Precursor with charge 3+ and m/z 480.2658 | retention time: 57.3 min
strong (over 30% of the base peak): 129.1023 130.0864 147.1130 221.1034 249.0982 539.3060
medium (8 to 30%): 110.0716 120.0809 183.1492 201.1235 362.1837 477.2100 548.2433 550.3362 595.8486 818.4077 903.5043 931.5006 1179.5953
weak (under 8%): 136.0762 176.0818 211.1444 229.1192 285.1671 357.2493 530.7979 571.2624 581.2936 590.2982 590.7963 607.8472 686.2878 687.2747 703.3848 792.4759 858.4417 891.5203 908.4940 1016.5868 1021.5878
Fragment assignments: y(1)+ 147.11, y(7)+ 792.48, y(10)++ 539.31, y(11)++ 595.85, b(2)+ 249.10, b(3)+ 362.18, b(4)+ 477.21, b(5)+ 548.24, b(11)+ 1179.60, b(11)++ 590.30, y(1)-H2O+ 129.10, y(1)-NH3+ 130.09, y(4)-NH3++ 201.12, y(10)-NH3++ 530.80, b(11)-H2O++ 581.29, a(2)+ 221.10, internal ID 229.12, immonium H 110.07, immonium F 120.08, b(11)++ M+1 590.80
Matches:
1) (pyro)-QHIDAVARFTGIK, probability 0.99
Mods: cyclisation to pyroglutamate on the N-terminus; Molecular formula: C65H103N19O18; Calculated mass: 1437.7728 Da; Backbone bonds with an ion: 7 of 12; Protein's organism: Homo sapiens; Precursor neutral mass: 1437.776 Da

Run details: Organism of origin: Homo sapiens. Recorded for this sample: strain: U2OS; treatment: untreated; time: 0 h; extract: His10-SUMO-2 conjugate purification (denaturing). Enzyme used for proteolysis: trypsin. The experiment used HCD for fragmentation.